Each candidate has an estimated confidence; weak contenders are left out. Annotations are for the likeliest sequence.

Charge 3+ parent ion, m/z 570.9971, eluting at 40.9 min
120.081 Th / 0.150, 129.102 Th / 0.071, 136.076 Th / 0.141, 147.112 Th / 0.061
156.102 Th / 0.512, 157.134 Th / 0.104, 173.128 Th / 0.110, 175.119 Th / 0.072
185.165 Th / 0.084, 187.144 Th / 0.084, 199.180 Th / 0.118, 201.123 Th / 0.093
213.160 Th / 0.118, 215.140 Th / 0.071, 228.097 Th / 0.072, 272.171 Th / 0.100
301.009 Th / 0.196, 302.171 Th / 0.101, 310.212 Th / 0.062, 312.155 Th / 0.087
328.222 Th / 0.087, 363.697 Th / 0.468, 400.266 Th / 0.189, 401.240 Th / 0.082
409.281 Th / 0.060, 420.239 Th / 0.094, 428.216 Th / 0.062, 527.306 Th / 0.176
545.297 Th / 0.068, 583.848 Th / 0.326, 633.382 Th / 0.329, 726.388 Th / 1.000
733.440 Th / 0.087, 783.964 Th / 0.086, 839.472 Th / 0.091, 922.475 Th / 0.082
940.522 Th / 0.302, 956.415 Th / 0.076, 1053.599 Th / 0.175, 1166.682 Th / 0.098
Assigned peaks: y1 = 175.119 | y2 = 272.171 | y3 = 400.266 | y6 = 726.388 | y6²⁺ = 363.697 | y7 = 839.472 | y7²⁺ = 420.239 | y8 = 940.522 | y9 = 1053.599 | y9²⁺ = 527.306 | y10 = 1166.682 | y10²⁺ = 583.848 | y11²⁺ = 633.382 | y12²⁺ = 733.440 | y13²⁺ = 783.964 | b5 = 545.297 | b3-H2O = 228.097 | b4-H2O = 428.216 | VI-CO internal = 185.165 | LT-CO internal = 187.144 | VI internal = 213.160 | LT internal = 215.140 | TK[+72.0211] internal = 302.171 | ILT-H2O internal = 310.212 | ILT internal = 328.222 | TK[+72.0211]V internal = 401.240
Candidate peptides:
#1 GSTK[+72.0211]VILTLPNDKPR, 0.90
Modified residues: lactylation on K4
Formula: C75H131N21O24
Error: +1.1 ppm
Bond coverage: 11 of 14
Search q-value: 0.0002
Measured neutral mass: 1709.969 Da
Order not shown by the fragments: G1-S2, P10-D12

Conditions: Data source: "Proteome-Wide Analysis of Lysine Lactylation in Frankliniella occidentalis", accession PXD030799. Organism: Frankliniella sp. BIOUG14947-G11. Recorded for this sample: material: whole insect; extract: anti-lactyllysine immunoaffinity enrichment. Cleavage enzyme: trypsin. Acquisition details: instrument Q Exactive HF, fragmentation HCD.